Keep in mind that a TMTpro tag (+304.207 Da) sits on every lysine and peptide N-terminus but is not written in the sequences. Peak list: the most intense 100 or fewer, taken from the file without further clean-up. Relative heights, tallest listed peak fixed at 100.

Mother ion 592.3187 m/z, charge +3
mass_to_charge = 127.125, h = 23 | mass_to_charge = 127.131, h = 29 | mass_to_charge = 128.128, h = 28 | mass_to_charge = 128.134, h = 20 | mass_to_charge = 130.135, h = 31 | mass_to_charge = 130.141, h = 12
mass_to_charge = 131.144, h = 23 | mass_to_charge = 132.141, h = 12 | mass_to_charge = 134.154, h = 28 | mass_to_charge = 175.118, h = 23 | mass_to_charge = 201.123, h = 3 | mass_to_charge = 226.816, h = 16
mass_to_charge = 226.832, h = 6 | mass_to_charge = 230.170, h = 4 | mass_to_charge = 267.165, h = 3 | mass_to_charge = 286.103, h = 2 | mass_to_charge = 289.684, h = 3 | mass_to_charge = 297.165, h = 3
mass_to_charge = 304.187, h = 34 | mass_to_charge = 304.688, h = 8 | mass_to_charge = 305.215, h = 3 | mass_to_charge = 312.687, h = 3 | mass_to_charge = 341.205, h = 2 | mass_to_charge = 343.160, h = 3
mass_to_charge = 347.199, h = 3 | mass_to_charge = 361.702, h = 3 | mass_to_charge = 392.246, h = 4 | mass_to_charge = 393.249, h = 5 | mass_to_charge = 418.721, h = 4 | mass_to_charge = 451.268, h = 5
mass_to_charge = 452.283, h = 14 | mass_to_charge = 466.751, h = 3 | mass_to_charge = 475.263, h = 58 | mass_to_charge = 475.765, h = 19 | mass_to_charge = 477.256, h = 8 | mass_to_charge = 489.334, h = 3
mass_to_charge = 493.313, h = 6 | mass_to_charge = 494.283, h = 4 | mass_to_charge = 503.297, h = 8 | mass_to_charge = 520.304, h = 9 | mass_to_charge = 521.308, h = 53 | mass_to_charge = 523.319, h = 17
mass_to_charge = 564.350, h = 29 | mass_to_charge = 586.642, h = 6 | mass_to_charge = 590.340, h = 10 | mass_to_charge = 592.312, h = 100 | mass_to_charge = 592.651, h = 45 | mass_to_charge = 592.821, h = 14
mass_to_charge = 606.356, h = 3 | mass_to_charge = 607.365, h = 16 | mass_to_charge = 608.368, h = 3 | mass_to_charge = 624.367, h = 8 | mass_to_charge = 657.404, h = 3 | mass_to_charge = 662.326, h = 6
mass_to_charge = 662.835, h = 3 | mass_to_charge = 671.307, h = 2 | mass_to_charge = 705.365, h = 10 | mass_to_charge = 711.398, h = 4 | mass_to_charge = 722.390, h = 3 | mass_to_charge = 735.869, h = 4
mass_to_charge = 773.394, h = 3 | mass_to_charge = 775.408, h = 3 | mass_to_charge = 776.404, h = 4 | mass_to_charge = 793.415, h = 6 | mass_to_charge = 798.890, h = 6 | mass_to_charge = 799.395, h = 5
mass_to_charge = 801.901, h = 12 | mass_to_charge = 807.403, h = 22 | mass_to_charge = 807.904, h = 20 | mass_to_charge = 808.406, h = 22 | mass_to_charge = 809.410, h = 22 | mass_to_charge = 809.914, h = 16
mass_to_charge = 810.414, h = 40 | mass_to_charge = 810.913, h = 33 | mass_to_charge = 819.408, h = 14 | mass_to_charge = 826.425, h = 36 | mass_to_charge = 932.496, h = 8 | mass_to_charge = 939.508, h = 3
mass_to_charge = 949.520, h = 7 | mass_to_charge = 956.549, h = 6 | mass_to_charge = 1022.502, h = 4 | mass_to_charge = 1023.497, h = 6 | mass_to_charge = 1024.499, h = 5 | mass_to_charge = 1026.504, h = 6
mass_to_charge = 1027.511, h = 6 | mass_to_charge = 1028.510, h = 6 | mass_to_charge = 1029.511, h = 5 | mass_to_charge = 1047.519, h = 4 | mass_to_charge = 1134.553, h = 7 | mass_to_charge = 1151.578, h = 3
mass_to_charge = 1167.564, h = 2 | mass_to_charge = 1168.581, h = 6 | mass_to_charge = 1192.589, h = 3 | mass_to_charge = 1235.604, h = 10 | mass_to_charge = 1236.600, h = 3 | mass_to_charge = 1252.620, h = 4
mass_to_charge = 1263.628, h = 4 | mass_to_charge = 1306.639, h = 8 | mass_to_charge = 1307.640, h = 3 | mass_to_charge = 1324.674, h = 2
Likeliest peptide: FATSDLNDLYRR (prob. 99%)
Modifications: only the fixed ones
Monoisotopic mass: 1773.9334 Da
Mass error: +0.5 ppm
Share of listed intensity explained: 49%
Source protein: DNA-directed RNA polymerase subunit beta' (rpoC, Q6MJ10)
Location: 260-271
Measured neutral mass: 1773.934 Da
Interpreted peaks: 127.125 (reporter), 127.131 (reporter), 128.128 (reporter), 128.134 (reporter), 130.135 (reporter), 130.141 (reporter), 131.144 (reporter), 132.141 (reporter), 134.154 (reporter), 175.118 (y1), 304.187 (y4(2+)), 304.688 (y4(2+) 13C), 305.215 (intact tag), 343.160 (internal DLN), 361.702 (y5(2+)), 418.721 (y6(2+)), 452.283 (b1), 466.751 (y7-NH3(2+)), 475.263 (y7(2+)), 475.765 (y7(2+) 13C), 477.256 (y3-NH3), 494.283 (y3), 523.319 (b2), 586.642 (precursor-NH3(3+)), 590.340 (y4-NH3), 606.356 (b3-H2O), 607.365 (y4), 608.368 (y4 13C), 624.367 (b3), 705.365 (y5-NH3), 711.398 (b4), 722.390 (y5), 819.408 (y6-NH3), 826.425 (b5), 932.496 (y7-NH3), 939.508 (b6), 949.520 (y7), 1047.519 (y8-NH3), 1134.553 (y9-NH3), 1151.578 (y9), 1168.581 (b8), 1235.604 (y10-NH3), 1236.600 (y10-NH3 13C), 1252.620 (y10), 1306.639 (y11-NH3), 1307.640 (y11-NH3 13C)

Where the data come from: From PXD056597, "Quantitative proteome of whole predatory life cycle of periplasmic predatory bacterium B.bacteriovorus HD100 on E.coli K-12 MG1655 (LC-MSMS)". The sample analysed here came from Bdellovibrio bacteriovorus HD100. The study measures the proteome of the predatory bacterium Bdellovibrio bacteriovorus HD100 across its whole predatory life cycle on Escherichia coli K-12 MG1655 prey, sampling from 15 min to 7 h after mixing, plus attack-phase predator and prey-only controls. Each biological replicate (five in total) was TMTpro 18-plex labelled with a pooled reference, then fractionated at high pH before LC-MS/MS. Proteolysis: trypsin. Run on Orbitrap Fusion Lumos.